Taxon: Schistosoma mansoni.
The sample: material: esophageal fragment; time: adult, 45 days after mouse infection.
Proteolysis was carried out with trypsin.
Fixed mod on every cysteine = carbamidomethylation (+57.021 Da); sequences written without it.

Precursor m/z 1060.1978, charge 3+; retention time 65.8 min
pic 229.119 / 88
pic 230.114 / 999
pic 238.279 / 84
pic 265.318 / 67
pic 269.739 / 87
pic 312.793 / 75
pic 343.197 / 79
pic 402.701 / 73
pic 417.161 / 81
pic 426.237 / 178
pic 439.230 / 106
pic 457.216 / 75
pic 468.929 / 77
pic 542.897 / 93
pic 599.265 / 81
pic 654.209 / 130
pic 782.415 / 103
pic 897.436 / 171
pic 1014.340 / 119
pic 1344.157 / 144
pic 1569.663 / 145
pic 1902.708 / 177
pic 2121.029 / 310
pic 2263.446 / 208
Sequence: TQITVASEEVPNNLEEAETLLDQHEQLK 0.60
Annotated peaks:
229.12 → EV internal
230.11 → b(2)
343.20 → b(3)
417.16 → ASEE internal
426.24 → b(4)-H2O
439.23 → PNNL internal
782.42 → y(6)
897.44 → y(7)
2121.03 → y(18)